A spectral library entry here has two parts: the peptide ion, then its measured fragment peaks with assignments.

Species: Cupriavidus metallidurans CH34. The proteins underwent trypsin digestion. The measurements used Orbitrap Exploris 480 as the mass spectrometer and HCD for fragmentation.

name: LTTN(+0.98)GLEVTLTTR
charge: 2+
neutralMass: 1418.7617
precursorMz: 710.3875
peakList:
  152.034: 13.1
  158.092: 11.8  # y_1-NH3
  169.061: 32.0
  169.097: 51.2
  171.113: 11.0
  175.119: 30.9  # y_1
  185.130: 11.2
  186.087: 51.8
  187.145: 19.1  # a_2
  197.128: 17.9  # b_2-H2O
  215.139: 17.5  # b_2
  226.119: 43.4
  361.187: 41.0
  432.225: 11.9
  460.221: 15.7
  559.282: 12.0
  561.317: 48.0
  591.341: 27.4  # y_5
  617.816: 25.6
  676.349: 39.7
  690.413: 20.4  # y_6
  758.363: 16.8
  775.417: 45.2
  819.469: 24.8  # y_7
  846.449: 75.4
  885.520: 16.9
  949.475: 11.7
  957.460: 11.4
  989.562: 17.7  # y_9
  1009.523: 27.8
  1010.513: 14.6
  1044.550: 20.7
  1055.529: 17.9
  1056.530: 21.1
  1066.535: 100.0
  1104.582: 31.5  # y_10
  1137.572: 75.7
  1205.630: 20.4  # y_11
  1234.624: 96.6
  1235.612: 40.2
Confidence: very strong, 99%

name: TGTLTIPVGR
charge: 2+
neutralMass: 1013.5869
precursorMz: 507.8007
peakList:
  110.072: 14.7
  120.081: 84.2
  129.102: 37.2
  130.086: 8.4
  136.076: 9.9
  143.118: 9.5
  147.112: 18.8
  157.134: 16.7
  159.077: 28.4  # b_2
  169.133: 13.6  # int. PV-CO
  173.129: 7.7
  175.118: 26.6  # y_1
  183.112: 8.0
  187.143: 22.3  # int. TL-CO
  197.128: 17.8  # int. PV
  199.181: 14.3
  201.124: 10.1
  214.119: 9.2
  215.139: 10.0  # int. TL
  227.175: 10.9
  242.113: 18.7  # b_3-H2O
  254.150: 7.9  # int. PVG
  260.122: 25.9  # b_3
  278.152: 21.9
  327.204: 13.5
  342.202: 10.0
  393.179: 10.3
  411.234: 19.8  # y_4-NH3
  428.261: 100.0  # y_4
  438.235: 10.3
  456.246: 11.5  # b_5-H2O
  541.345: 33.8  # y_5
  601.395: 8.8
  617.328: 12.5
  619.352: 8.5
  642.394: 89.7  # y_6
  730.417: 10.7
  755.476: 33.6  # y_7
  790.414: 9.4
  859.462: 7.9
Confidence: very strong, 99%

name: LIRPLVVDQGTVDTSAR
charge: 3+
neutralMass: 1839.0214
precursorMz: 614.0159
peakList:
  159.091: 60.8
  170.059: 51.5
  173.129: 8.8
  175.119: 29.4  # y_1
  201.124: 12.2
  204.113: 9.0
  229.120: 10.6
  235.118: 25.2
  244.092: 13.0
  274.103: 10.5
  293.079: 8.9
  373.174: 20.5  # int. GTVD
  434.234: 26.5  # y_4
  483.258: 7.9
  501.267: 27.3
  511.257: 15.4
  529.263: 24.6
  531.287: 28.5
  549.263: 35.1  # y_5
  586.360: 12.7
  591.274: 9.5
  593.412: 21.4  # b_5
  596.338: 12.6
  646.310: 23.3
  648.324: 23.6  # y_6
  664.483: 14.0  # a_6
  688.326: 100.0
  692.484: 53.9  # b_6
  749.370: 11.7  # y_7
  763.568: 10.3
  787.404: 12.1
  788.393: 19.2  # y_8-H2O
  791.561: 14.8  # b_7
  806.393: 35.0  # y_8
  893.560: 8.7
  906.587: 20.9  # b_8
  908.575: 9.7
  917.427: 10.0  # y_9-NH3
  1021.516: 31.8
  1032.489: 8.8
Confidence: very strong, 99%

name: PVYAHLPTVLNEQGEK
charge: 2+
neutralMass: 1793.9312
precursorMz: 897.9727
peakList:
  167.445: 6.9
  169.133: 27.6  # a_2
  197.127: 20.0  # b_2
  209.103: 13.6  # int. AH
  239.937: 6.1
  251.150: 9.8  # int. HL
  322.185: 10.1  # int. AHL
  333.179: 12.9  # y_3
  360.191: 20.5  # b_3
  372.165: 13.3  # int. YAH
  395.436: 6.6
  431.229: 21.1  # b_4
  461.233: 7.0  # y_4
  471.231: 6.5  # int. VYAH
  474.398: 7.7
  485.252: 8.1  # int. YAHL
  540.293: 30.2  # a_5
  568.288: 36.6  # b_5
  569.281: 7.3
  590.273: 6.8  # y_5
  653.376: 17.7  # a_6
  681.374: 39.1  # b_6
  704.328: 14.1  # y_6
  744.839: 6.8
  817.406: 11.2  # y_7
  1097.538: 8.3  # y_10-NH3
  1114.570: 100.0  # y_10
  1227.655: 16.8  # y_11
  1228.676: 11.7
  1261.260: 7.3
  1364.702: 20.7  # y_12
Confidence: very strong, 99%

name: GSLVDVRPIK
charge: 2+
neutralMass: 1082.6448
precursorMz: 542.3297
peakList:
  120.081: 42.5
  129.102: 24.4  # y_1-H2O
  130.086: 13.0  # y_1-NH3
  136.075: 8.4
  143.118: 9.2
  145.061: 8.9  # b_2
  147.113: 19.1  # y_1
  159.092: 8.6
  169.134: 8.9
  173.129: 13.9  # int. SL-CO
  175.118: 13.6
  183.149: 7.7
  185.164: 20.9  # int. LV-CO
  199.180: 11.0
  201.123: 10.8  # int. SL
  212.139: 9.4
  213.160: 7.1  # int. LV
  228.135: 7.9
  230.114: 11.5
  240.134: 64.6  # b_3-H2O
  258.145: 19.0  # b_3
  357.253: 12.0  # y_3
  371.205: 10.3  # int. DVR
  413.761: 10.3  # y_7++
  470.291: 7.5
  483.267: 21.7
  484.333: 10.8
  513.348: 11.4  # y_4
  554.306: 12.2
  599.249: 7.8
  599.348: 8.9
  612.419: 81.9  # y_5
  651.323: 11.5
  668.346: 27.1
  698.416: 8.2
  709.420: 9.8
  727.445: 100.0  # y_6
  781.428: 11.1
  826.516: 54.3  # y_7
  939.596: 10.3  # y_8
Confidence: very strong, 99%